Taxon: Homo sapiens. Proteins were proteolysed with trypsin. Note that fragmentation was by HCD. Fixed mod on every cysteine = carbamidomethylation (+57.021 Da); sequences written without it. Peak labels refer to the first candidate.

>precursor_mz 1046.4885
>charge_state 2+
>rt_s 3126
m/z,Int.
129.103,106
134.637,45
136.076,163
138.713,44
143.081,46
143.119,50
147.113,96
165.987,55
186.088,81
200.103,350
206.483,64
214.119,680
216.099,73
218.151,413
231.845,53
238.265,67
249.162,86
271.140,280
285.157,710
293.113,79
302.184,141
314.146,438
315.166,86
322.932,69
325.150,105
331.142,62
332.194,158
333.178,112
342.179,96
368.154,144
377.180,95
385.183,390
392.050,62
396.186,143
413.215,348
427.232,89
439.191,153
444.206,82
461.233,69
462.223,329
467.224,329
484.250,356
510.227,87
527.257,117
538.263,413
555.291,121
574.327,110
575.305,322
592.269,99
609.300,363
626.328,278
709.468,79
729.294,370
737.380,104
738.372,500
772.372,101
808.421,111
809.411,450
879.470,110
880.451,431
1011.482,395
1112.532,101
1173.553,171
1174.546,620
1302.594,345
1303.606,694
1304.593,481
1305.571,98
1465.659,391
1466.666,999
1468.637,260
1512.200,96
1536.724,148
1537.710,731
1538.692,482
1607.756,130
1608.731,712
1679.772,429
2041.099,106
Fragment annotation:
147.113 y1
218.151 y2
333.178 y3
462.223 y4
575.305 y5
738.372 y6
809.411 y7
880.451 y8
1011.482 y9
1174.546 y10
1303.606 y11
1466.666 y12
1537.710 y13
1608.731 y14
1679.772 y15
214.119 b2
285.157 b3
413.215 b4
484.250 b5
555.291 b6
626.328 b7
129.103 y1-18
315.166 y3-18
444.206 y4-18
396.186 b4-17
467.224 b5-17
538.263 b6-17
609.300 b7-17
772.372 b8-17
143.081 AA internal
186.088 NA internal
200.103 AQ internal
271.140 AQA internal
293.113 YE internal
314.146 NAQ internal
342.179 AQAA internal
385.183 NAQA internal
136.076 imm Y
Peptide candidates:
#1 VNAQAAAYEYMAAYIEN(+0.98)AK (very high, 99%)
Monoisotopic mass: 2090.9619 Da; Precursor mass error: +0.3 ppm; Matched intensity: 70%; Backbone bonds with an ion: 17 of 18; Protein match: COP9 signalosome complex subunit 5 (COPS5, Q92905); Neutral mass: 2090.962 Da; Stretches of unproven order: V1-N2